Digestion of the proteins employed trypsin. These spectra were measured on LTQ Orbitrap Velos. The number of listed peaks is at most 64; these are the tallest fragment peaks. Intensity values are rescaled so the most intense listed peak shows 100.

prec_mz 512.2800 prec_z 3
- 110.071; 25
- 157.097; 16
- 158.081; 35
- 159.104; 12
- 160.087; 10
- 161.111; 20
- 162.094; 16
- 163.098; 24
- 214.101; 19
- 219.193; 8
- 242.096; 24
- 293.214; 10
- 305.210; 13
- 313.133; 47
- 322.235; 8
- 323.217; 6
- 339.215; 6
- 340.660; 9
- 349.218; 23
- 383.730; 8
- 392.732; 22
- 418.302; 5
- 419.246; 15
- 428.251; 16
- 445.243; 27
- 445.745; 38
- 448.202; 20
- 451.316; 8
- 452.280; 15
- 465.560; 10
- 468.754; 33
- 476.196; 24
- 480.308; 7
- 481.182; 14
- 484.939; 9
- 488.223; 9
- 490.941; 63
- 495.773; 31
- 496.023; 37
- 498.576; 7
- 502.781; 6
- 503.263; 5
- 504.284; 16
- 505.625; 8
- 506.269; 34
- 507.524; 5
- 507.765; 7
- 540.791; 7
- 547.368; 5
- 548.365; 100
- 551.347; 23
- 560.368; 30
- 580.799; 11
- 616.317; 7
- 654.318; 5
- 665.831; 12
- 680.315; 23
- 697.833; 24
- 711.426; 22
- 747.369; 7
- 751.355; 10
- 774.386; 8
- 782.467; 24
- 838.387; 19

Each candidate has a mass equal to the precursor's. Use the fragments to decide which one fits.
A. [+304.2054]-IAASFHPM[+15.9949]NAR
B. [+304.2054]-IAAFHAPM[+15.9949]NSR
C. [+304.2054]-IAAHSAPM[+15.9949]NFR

C, [+304.2054]-IAAHSAPM[+15.9949]NFR.

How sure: strong, 90%
Marked peaks: {"imm. H": 110.071, "cleaved tag": 305.210, "y5++": 340.660, "b4++": 349.218, "b5-H2O++": 383.730, "b5++": 392.732, "b1": 418.302, "b6-H2O++": 419.246, "b6++": 428.251, "y8++": 488.223, "prec-CH4SO+++": 490.941, "prec-H2O+++": 506.269, "b3": 560.368, "y5-CH4SO": 616.317, "y5": 680.315, "y6": 751.355, "y7-CH4SO": 774.386, "y7": 838.387}